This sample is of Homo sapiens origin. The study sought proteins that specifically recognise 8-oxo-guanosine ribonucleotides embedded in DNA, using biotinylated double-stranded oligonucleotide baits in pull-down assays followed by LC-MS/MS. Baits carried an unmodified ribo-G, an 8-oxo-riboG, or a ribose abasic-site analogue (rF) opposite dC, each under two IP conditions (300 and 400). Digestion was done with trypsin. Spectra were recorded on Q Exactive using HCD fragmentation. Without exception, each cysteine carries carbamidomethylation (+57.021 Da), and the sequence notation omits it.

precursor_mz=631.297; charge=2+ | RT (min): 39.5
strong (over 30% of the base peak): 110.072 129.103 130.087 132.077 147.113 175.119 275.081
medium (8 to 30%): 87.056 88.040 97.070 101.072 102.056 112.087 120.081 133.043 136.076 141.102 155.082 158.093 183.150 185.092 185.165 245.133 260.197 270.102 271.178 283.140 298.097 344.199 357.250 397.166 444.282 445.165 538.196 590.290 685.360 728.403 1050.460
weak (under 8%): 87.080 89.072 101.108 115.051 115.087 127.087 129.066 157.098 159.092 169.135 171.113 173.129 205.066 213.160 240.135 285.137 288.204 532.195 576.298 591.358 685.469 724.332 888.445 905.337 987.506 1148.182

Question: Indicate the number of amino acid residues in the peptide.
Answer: The peptide is 10 residues long.

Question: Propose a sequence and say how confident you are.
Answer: NCVCHFSPLK
How sure: 99%

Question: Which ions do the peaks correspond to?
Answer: 147.113 is y1 | 260.197 is y2 | 357.250 is y3 | 444.282 is y4 | 591.358 is y5 | 728.403 is y6 | 888.445 is y7 | 987.506 is y8 | 275.081 is b2 | 905.337 is b7 | 129.103 is y1-H2O | 130.087 is y1-NH3 | 87.056 is a1 | 397.166 is internal VCH | 445.165 is internal CHF | 532.195 is internal CHFS | 101.108 is imm K | 110.072 is imm H | 120.081 is imm F | 133.043 is imm C(cam)